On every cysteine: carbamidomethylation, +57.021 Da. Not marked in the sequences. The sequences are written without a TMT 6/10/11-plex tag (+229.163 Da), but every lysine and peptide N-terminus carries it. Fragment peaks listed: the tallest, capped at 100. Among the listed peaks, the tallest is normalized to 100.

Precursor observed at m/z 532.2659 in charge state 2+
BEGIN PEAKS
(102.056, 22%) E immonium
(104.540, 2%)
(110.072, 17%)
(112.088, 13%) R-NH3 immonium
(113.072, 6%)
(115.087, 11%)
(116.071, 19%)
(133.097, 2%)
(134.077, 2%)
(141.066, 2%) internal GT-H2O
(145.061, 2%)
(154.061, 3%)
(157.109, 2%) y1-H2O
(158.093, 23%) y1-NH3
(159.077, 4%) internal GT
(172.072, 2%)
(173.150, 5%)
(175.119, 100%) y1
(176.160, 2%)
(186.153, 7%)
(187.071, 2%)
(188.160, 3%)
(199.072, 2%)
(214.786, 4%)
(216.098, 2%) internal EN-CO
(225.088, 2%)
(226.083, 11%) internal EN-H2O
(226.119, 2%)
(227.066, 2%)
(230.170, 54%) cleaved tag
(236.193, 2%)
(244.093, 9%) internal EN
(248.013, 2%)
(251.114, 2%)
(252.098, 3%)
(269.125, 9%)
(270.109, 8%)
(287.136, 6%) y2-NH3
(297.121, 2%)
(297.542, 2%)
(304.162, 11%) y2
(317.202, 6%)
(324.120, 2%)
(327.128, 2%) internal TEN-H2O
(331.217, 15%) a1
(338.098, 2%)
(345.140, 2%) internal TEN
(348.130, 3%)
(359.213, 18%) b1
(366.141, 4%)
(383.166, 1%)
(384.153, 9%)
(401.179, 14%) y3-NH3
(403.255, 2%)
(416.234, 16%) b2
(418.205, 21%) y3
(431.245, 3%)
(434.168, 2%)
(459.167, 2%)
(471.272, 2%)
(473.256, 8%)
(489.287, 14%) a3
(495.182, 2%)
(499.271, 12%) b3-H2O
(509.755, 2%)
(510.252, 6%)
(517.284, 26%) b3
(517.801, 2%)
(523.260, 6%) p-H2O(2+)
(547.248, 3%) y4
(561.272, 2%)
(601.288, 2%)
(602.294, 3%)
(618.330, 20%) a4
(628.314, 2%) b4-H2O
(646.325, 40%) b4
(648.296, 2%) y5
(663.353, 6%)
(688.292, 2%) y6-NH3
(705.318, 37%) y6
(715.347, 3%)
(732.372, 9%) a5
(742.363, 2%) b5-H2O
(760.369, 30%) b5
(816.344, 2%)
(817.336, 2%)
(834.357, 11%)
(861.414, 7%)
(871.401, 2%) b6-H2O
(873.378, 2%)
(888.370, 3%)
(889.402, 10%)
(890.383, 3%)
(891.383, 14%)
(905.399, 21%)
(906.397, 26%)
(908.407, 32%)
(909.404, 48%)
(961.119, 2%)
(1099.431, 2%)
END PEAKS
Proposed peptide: EGTENER
Probability correct: 0.99
Precursor error: +2.6 ppm; Explained intensity: 59%; Cleavages seen: 6 of 6; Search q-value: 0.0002; Residues whose order the peaks leave open: none

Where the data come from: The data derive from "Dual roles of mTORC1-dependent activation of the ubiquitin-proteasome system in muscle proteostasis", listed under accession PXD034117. The sample was obtained from Mus musculus. Sample conditions: material: skeletal muscle. The sample was digested using trypsin. Instrument used: Q Exactive HF.